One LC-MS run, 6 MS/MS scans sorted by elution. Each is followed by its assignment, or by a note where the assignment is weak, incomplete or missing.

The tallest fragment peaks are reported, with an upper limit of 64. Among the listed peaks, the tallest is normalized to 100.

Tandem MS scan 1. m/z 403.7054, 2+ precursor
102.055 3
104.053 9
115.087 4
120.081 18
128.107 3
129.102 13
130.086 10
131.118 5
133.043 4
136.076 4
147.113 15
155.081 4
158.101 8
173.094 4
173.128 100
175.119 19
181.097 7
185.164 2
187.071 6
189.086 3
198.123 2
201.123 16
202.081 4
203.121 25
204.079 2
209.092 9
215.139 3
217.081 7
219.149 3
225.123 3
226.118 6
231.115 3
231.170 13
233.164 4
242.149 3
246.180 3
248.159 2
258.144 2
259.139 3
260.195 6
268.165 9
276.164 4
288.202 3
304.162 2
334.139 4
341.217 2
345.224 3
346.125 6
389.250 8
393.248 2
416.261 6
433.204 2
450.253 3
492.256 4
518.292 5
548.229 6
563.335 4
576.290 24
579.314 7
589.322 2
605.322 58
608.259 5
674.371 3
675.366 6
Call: MVC(+57.02)AGLR
Confidence in the match: probable
Identified fragments: 104.05 imm M, 133.04 imm C(cam), 175.12 y1, 203.12 a2, 231.12 b2, 288.20 y2, 345.22 y3, 416.26 y4, 576.29 y5, 675.37 y6

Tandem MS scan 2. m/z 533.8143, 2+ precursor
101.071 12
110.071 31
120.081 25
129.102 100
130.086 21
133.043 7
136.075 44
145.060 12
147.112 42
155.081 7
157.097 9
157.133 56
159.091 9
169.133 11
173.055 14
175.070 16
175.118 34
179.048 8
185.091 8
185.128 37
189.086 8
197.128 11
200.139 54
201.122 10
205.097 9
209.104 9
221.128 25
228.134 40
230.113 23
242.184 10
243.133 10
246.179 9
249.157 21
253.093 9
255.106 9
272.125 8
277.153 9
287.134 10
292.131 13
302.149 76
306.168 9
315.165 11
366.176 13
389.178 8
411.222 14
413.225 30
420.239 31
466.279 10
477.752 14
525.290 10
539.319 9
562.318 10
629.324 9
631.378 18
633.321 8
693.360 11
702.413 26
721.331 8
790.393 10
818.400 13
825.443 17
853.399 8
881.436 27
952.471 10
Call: no confident match

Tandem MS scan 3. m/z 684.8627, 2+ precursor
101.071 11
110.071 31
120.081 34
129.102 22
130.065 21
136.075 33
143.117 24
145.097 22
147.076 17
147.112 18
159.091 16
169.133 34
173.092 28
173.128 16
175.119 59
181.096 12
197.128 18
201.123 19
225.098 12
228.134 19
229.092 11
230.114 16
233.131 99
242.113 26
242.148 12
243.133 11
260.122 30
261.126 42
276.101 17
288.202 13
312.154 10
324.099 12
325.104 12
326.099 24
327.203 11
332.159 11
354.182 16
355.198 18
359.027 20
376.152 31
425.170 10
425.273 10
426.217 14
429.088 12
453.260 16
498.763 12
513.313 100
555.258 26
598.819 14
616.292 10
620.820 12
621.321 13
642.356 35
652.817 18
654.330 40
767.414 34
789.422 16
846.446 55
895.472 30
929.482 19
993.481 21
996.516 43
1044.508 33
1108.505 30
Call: TASLTQLVENHR
Confidence in the match: secure
Identified fragments: 101.07 imm Q, 110.07 imm H, 145.10 a2, 173.09 b2, 175.12 y1, 242.11 b3-H2O, 260.12 b3, 355.20 b4-H2O, 426.22 y3, 498.76 y8^2, 555.26 y4, 598.82 y10^2, 654.33 y5, 767.41 y6, 895.47 y7, 996.52 y8

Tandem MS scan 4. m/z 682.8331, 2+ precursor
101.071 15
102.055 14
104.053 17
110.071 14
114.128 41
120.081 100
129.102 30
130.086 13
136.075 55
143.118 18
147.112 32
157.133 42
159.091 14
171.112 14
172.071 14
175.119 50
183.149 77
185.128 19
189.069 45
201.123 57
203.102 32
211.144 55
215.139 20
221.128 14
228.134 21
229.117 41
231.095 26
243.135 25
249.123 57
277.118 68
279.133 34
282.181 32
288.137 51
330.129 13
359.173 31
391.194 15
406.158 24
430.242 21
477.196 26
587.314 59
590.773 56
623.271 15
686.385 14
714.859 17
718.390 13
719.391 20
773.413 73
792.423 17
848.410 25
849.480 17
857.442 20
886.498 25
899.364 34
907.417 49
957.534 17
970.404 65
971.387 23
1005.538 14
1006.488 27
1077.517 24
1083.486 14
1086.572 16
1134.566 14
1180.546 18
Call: MGVAVGNLSMEEK
Confidence in the match: secure
Identified fragments: 102.06 imm E, 104.05 imm M, 129.10 y1-H2O, 130.09 y1-NH3, 147.11 y1, 189.07 b2, 288.14 b3, 359.17 b4, 623.27 y5, 907.42 y8, 1006.49 y9, 1077.52 y10

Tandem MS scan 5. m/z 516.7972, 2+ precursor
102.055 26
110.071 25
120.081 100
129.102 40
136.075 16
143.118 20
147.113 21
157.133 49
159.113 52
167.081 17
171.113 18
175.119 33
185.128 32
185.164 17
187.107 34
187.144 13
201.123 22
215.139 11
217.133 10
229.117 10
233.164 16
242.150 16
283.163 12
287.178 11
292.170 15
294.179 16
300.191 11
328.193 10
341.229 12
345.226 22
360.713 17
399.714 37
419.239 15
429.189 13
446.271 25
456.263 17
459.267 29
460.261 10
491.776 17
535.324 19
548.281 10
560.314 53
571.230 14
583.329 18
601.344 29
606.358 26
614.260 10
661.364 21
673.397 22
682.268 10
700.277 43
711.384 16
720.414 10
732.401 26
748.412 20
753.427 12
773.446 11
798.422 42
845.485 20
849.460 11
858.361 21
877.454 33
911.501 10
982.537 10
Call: SVLAIEPFR with an M+1 precursor
Confidence in the match: secure
Identified fragments: 102.06 imm E, 120.08 imm F, 159.11 a2, 175.12 y1, 187.11 b2, 300.19 b3, 419.24 y3, 548.28 y4, 661.36 y5, 732.40 y6, 845.49 y7

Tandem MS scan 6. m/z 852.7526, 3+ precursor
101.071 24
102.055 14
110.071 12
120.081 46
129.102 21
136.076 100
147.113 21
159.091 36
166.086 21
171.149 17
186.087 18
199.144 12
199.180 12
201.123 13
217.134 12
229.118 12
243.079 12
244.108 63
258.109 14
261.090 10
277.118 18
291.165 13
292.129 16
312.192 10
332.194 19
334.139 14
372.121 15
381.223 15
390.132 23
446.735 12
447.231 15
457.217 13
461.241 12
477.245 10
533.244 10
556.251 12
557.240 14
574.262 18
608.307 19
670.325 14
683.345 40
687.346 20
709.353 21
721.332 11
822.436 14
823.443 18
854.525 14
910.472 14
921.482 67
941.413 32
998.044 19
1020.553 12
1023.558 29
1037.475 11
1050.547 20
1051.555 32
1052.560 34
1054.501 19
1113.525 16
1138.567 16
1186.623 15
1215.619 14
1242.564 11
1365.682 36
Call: DANRPGLVSLYQEGSM(+15.99)LTFEGQK
Confidence in the match: secure
Identified fragments: 101.07 imm Q, 102.06 imm E, 120.08 imm F, 129.10 y1-H2O, 136.08 imm Y, 147.11 y1, 332.19 y3, 334.14 int. FEG, 446.74 b9-H2O^2, 447.23 b9-NH3^2, 457.22 b4, 461.24 y4, 608.31 y5, 709.35 y6, 822.44 y7, 823.44 b8, 910.47 b9, 1023.56 b10, 1113.53 y10, 1186.62 b11, 1242.56 y11

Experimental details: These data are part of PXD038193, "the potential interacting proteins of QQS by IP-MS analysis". This one is from Arabidopsis thaliana. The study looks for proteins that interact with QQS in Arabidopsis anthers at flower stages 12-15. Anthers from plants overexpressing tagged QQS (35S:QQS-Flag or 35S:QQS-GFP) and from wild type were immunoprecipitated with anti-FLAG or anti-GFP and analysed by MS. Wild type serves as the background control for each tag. The protein sample was treated with trypsin for digestion. Tandem mass spectra were obtained on LTQ by means of HCD fragmentation.